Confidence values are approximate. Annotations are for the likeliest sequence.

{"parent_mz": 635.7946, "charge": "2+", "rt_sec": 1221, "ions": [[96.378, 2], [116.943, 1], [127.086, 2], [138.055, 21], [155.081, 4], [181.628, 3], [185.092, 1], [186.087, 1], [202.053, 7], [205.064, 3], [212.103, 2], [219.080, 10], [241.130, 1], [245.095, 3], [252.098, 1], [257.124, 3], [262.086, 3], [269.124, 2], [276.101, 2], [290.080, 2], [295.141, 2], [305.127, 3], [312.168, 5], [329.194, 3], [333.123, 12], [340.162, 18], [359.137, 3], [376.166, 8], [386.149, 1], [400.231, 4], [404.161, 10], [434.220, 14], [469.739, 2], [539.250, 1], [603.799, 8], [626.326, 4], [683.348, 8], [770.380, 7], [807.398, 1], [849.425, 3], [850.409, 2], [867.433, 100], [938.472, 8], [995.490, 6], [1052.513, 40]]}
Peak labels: 329.194 = y(3) +GPR, 400.231 = y(4) +A, 626.326 = y(6) +PE, 683.348 = y(7) +G, 770.380 = y(8) +S, 867.433 = y(9) +P, 434.220 = y(9)++, 938.472 = y(10) +A, 469.739 = y(10)++, 995.490 = y(11) +G, 1052.513 = y(12) +G, 219.080 = b(2) +AM(ox), 276.101 = b(3) +G, 333.123 = b(4) +G, 404.161 = b(5) +A, 312.168 = y(3)-NH3, 849.425 = y(9)-H2O, 850.409 = y(9)-NH3, 155.081 = b(2)-CH4SO, 212.103 = b(3)-CH4SO, 269.124 = b(4)-CH4SO, 340.162 = b(5)-CH4SO, 386.149 = b(5)-H2O, 305.127 = a(4), 376.166 = a(5), 603.799 = precursor-CH4SO++, 185.092 = internal PS, 186.087 = internal GGA, 205.064 = internal M(ox)G, 262.086 = internal M(ox)GG, 539.250 = internal PSGPEA
Leading candidate: AM(ox)GGAPSGPEAGPR (99%)
Modifications: oxidation on M2
Share of listed intensity explained: 85%
Cleavages seen: 9 of 13
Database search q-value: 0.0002
Measured neutral mass: 1269.575 Da

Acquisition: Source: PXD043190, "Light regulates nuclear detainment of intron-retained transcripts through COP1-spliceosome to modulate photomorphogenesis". Sample: Arabidopsis thaliana. Conditions of this sample: genotype: DCS2 overexpression (YFP tag); treatment: immunoprecipitation bait DCS2 (YFP tag). The digestion used trypsin. The instrument was Orbitrap Fusion, and the fragmentation method was HCD.